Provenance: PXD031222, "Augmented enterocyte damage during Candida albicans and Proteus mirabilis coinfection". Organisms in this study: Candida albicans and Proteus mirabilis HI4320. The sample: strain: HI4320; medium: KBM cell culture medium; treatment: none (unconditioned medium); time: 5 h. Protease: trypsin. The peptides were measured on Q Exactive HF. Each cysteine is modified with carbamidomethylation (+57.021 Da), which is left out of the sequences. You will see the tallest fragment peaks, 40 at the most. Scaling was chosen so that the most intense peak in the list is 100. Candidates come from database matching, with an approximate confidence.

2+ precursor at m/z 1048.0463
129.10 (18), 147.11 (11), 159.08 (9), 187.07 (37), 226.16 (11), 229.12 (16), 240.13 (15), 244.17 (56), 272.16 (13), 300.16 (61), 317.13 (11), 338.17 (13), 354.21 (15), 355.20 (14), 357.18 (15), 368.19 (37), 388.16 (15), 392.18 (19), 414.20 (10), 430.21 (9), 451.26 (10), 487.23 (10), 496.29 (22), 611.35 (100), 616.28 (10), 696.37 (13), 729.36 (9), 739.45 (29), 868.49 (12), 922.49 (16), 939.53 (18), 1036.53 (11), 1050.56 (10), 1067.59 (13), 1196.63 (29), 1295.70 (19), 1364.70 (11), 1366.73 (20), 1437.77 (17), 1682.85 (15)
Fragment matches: 129.10 -> y1-H2O+, 147.11 -> y1+, 159.08 -> a2+, 187.07 -> b2+, 226.16 -> y2-H2O+, 229.12 -> internal VE, 240.13 -> internal PAA, 244.17 -> y2+, 272.16 -> a3+, 300.16 -> b3+, 317.13 -> internal GGMA, 354.21 -> y3-H2O+, 355.20 -> y3-NH3+, 357.18 -> internal VEQ, 368.19 -> internal PAAQ, 611.35 -> y6+, 729.36 -> b8+, 739.45 -> y7+, 868.49 -> y8+, 939.53 -> y9+, 1050.56 -> y10-NH3+, 1067.59 -> y10+, 1196.63 -> y11+, 1295.70 -> y12+, 1366.73 -> y13+, 1437.77 -> y14+, 1682.85 -> y17+
Sequence: GEILGGMAAVEQAEKPAAQPK (99%)
Modified residues: none | Elemental formula: C90H151N25O30S | Monoisotopic mass: 2094.0779 Da | Precursor error: +0.1 ppm | Bonds covered: 14 of 20 | Protein match: Small ribosomal subunit protein uS3 (rpsC, B4F1J0) | Residues: 205-225 | Measured neutral mass: 2094.078 Da